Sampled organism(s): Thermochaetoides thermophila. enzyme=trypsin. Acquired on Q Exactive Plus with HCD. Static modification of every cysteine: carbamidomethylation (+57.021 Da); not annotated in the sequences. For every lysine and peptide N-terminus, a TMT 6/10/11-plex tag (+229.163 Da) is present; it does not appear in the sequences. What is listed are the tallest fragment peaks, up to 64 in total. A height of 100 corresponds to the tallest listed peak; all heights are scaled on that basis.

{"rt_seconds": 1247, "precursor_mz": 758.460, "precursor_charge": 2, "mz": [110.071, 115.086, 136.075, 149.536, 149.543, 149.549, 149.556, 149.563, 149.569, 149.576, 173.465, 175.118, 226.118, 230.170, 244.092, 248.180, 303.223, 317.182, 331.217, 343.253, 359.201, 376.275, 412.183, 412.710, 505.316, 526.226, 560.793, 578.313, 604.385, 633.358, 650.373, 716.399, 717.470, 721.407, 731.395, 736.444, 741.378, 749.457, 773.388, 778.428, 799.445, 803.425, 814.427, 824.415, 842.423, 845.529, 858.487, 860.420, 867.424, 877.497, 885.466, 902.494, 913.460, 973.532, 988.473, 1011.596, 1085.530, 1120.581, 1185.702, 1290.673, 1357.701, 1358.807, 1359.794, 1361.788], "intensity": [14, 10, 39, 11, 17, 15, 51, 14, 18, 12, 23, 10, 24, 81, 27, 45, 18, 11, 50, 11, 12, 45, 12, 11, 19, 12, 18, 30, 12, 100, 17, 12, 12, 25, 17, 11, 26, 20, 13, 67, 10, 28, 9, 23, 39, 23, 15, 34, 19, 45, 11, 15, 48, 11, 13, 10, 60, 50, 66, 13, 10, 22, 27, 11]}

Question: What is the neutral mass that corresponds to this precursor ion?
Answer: 1514.905 Da, obtained as 2 × (m/z − 1.00728).

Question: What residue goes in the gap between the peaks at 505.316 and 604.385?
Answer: Observed difference: 99.069. Matching residue: valine (V). Residue mass: 99.068.

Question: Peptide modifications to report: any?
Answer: No modification to report.

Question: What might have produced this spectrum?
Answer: TPSGVGALVEK 99%

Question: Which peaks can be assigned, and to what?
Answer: y1 at 376.275; y2 at 505.316; y3 at 604.385; y4 at 717.470; y6 at 845.529; y10 at 1185.702; b1 at 331.217; b7 at 799.445; b9 at 1011.596; a1 at 303.223; precursor-H2O 2+ at 749.457; tag ion at 230.170

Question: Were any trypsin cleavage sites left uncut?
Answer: None were missed.

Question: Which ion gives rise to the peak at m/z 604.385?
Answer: m/z 604.385 corresponds to y3, i.e. the last 3 residues (VEK), charge 1+.

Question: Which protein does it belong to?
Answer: BHLH domain-containing protein (CTHT_0035840, G0S719, Chaetomium thermophilum), residues 222 to 232.